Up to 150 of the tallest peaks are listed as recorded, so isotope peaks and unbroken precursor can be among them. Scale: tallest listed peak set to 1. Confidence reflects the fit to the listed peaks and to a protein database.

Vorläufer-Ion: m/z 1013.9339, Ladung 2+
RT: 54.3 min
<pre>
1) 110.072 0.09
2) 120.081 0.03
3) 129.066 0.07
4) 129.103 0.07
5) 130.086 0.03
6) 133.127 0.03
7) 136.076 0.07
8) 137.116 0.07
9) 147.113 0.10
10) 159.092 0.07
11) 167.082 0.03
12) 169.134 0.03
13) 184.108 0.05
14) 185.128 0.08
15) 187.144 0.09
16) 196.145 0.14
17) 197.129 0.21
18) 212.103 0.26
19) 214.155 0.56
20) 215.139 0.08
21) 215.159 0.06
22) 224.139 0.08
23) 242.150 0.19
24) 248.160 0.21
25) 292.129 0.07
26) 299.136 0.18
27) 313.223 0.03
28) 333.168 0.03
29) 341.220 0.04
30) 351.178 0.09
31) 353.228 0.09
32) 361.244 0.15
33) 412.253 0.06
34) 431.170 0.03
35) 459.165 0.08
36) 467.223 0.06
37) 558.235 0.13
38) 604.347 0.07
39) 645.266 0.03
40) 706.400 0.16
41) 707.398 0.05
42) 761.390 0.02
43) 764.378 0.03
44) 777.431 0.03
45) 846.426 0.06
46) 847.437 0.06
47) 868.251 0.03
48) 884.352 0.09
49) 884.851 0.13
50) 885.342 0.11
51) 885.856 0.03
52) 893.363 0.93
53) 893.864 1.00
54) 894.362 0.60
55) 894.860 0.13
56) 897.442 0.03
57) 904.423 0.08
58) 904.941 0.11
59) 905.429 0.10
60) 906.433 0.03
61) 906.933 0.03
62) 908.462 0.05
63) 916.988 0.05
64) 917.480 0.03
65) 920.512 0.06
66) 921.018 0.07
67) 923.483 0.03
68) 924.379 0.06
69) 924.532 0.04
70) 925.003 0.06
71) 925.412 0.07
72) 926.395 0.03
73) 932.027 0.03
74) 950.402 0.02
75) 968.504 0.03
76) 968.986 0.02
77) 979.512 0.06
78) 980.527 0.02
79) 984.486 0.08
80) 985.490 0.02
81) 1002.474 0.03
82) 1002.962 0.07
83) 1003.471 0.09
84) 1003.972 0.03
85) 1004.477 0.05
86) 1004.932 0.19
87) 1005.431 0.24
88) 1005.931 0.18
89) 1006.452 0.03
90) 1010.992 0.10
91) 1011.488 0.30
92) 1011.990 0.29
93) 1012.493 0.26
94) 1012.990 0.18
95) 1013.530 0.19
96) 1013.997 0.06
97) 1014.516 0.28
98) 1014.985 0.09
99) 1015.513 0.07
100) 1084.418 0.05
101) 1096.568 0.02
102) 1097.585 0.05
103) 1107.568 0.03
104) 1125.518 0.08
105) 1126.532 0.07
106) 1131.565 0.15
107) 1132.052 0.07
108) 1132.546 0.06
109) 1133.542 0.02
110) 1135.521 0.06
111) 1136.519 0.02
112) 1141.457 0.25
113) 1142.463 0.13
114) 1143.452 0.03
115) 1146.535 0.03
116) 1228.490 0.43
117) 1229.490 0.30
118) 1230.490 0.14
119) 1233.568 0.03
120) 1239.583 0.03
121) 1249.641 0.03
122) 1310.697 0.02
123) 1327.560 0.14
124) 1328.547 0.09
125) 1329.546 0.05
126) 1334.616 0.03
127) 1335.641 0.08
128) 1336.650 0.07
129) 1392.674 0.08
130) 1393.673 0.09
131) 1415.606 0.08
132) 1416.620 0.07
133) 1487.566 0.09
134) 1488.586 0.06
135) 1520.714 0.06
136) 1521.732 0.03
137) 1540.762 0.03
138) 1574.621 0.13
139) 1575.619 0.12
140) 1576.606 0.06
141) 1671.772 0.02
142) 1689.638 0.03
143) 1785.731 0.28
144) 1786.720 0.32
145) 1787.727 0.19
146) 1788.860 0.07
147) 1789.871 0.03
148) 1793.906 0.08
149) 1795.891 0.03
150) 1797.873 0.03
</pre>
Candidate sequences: {"QIPNSC[+57.0215]VSGC[+57.0215]C[+57.0215]C[+57.0215]GWLTK": 0.99}
Mods: carbamidomethylation on C6, carbamidomethylation on C10, carbamidomethylation on C11 and carbamidomethylation on C12; Mass error: +0.2 ppm; Bonds covered: 10 of 16; Observed mass: 2025.853 Da; Order not shown by the fragments: Q1-I2, P3-N4, S5-C6, G9-C11, G13-W14
Peak labels: y1-H2O+ at 129.103 | y1-NH3+ at 130.086 | y1+ at 147.113 | W immonium at 159.092 | internal PN-CO at 184.108 | internal LT-CO at 187.144 | internal LT-H2O at 197.129 | internal PN at 212.103 | a2+ at 214.155 | internal LT at 215.139 | a2+ M+1 at 215.159 | b2-H2O+ at 224.139 | b2+ at 242.150 | y2+ at 248.160 | internal PNS at 299.136 | y3+ at 361.244 | internal PNSC[+57.0215] at 459.165 | internal PNSC[+57.0215]V at 558.235 | y5+ at 604.347 | internal PNSC[+57.0215]VS at 645.266 | y6+ at 764.378 | y15-H2O++ at 884.352 | y15-NH3++ at 884.851 | y15++ at 893.363 | y15++ M+1 at 893.864 | y15++ M+2 at 894.362 | y15++ M+3 at 894.860 | b9-H2O+ at 925.412 | b9-NH3+ at 926.395 | parent-H2O++ at 1004.932 | parent-H2O++ M+1 at 1005.431 | parent-H2O++ M+2 at 1005.931 | y9+ at 1141.457 | y9+ M+1 at 1142.463 | y10+ at 1228.490 | y10+ M+1 at 1229.490 | y10+ M+2 at 1230.490 | y11+ at 1327.560 | y13+ at 1574.621 | y13+ M+1 at 1575.619 | y15+ at 1785.731 | y15+ M+1 at 1786.720 | y15+ M+2 at 1787.727

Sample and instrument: Biological source: Homo sapiens. The peptides come from proteins digested with trypsin. Fragmentation by HCD.